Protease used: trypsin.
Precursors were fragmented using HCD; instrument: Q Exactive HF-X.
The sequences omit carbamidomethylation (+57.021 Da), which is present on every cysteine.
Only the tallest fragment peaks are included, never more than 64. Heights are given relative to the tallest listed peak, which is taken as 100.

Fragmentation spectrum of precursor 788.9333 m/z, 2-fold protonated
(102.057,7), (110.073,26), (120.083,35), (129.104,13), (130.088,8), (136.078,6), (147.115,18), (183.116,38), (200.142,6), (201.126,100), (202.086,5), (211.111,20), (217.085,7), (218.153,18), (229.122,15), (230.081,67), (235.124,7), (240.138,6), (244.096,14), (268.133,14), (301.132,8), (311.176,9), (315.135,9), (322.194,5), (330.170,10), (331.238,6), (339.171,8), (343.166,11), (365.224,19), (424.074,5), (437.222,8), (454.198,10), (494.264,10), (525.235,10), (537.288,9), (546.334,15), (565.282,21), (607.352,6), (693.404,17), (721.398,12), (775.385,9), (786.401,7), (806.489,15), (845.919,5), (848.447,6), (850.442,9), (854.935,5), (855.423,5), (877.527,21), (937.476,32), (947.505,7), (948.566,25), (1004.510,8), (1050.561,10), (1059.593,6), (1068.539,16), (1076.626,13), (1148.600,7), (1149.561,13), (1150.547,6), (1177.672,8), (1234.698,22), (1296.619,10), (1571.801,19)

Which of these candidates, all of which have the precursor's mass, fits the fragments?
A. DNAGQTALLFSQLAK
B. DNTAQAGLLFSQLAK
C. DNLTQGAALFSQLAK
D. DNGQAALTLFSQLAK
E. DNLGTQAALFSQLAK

Option E: DNLGTQAALFSQLAK.

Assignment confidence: 0.99
Peak labels:
  201.13 y2-NH3
  230.08 b2
  120.08 F immonium
  948.57 y9
  1234.70 y12
  877.53 y8
  218.15 y2
  147.12 y1
  693.40 y6
  806.49 y7
  546.33 y5
  129.10 y1-H2O
  1076.63 y10
  343.17 b3
  130.09 y1-NH3
  1177.67 y11
  200.14 y2-H2O
  1059.59 y10-NH3
  331.24 y3
  202.09 a2